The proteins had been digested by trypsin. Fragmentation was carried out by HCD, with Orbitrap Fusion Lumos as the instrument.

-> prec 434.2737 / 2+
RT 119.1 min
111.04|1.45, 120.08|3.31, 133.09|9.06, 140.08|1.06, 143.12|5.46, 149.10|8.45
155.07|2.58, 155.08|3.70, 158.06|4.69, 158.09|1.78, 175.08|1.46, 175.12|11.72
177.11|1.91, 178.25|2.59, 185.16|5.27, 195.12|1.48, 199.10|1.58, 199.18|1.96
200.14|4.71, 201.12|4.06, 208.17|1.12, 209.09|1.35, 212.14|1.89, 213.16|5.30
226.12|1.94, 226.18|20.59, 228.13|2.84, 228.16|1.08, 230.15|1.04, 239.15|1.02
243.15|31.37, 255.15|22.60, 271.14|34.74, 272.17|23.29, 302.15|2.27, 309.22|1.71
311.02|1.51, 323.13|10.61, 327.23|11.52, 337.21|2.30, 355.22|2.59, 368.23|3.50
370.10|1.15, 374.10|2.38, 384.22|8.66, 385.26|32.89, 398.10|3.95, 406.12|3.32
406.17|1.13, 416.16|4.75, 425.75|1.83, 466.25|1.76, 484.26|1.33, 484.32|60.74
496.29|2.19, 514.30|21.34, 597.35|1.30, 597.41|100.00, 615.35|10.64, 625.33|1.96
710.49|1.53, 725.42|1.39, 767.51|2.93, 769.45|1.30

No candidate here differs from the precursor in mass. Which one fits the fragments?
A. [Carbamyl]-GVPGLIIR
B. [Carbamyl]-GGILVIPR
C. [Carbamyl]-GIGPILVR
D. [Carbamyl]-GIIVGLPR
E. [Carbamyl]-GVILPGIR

The peptide is [Carbamyl]-GGILVIPR (B). Matches (b and y ions) = 2 for A, 10 for B, 4 for C, 4 for D and 2 for E.

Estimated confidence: 90%
Peak identities:
* 158.06 = b2
* 158.09 = y1-NH3
* 175.12 = y1
* 185.16 = internal LV-CO
* 213.16 = internal LV
* 243.15 = a3
* 255.15 = y2-NH3
* 271.14 = b3
* 272.17 = y2
* 368.23 = y3-NH3
* 384.22 = b4
* 385.26 = y3
* 484.32 = y4
* 597.41 = y5
* 710.49 = y6
* 767.51 = y7